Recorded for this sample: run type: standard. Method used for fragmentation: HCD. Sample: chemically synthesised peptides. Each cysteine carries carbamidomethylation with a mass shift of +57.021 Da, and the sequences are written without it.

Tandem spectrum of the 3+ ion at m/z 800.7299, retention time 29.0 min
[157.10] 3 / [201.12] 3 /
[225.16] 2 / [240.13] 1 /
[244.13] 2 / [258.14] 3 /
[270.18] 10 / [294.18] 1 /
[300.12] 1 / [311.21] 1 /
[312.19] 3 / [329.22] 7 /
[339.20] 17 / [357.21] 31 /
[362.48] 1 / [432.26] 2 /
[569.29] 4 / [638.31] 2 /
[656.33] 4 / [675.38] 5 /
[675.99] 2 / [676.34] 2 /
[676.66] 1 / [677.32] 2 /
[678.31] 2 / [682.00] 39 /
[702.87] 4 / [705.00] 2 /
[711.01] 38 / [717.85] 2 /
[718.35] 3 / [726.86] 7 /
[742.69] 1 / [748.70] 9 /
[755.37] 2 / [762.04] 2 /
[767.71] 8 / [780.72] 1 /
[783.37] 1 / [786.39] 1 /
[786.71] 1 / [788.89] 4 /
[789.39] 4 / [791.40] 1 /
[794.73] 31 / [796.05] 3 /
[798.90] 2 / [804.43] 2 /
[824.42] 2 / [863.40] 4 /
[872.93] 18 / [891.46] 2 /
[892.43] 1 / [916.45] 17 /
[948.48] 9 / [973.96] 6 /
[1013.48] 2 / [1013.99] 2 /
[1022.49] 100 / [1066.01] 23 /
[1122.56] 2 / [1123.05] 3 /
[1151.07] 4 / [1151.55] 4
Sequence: VGLSPDSPAGDRNSVGSEGSVGSIR
Certainty: firm, 99%
Modifications: none
Formula: C97H162N32O39
Cleavages seen: 16 of 24
Observed mass: 2399.168 Da
Fragment ions: y4 (432.26); y7 (675.38); y8 (804.43); y9 (891.46); y10 (948.48); y14²⁺ (702.87); y16²⁺ (788.89); y18²⁺ (872.93); y19²⁺ (916.45); y20²⁺ (973.96); y21²⁺ (1022.49); y22²⁺ (1066.01); y22³⁺ (711.01); y23²⁺ (1122.56); y23³⁺ (748.70); y24²⁺ (1151.07); y24³⁺ (767.71); b2 (157.10); b3 (270.18); b4 (357.21); b6 (569.29); b7 (656.33); b9 (824.42); b14²⁺ (677.32); b15²⁺ (726.86); b16²⁺ (755.37); b18²⁺ (863.40); b22²⁺ (1013.48); b4-H2O (339.20); b7-H2O (638.31); b15-H2O²⁺ (717.85); a4 (329.22); precursor-H2O³⁺ (794.73); int. LS (201.12); int. GLS-H2O (240.13); int. SVG (244.13); int. GLS (258.14); int. SPD (300.12); b15-H2O²⁺ iso1 (718.35); y16²⁺ iso1 (789.39); b22²⁺ iso1 (1013.99); y23²⁺ iso1 (1123.05)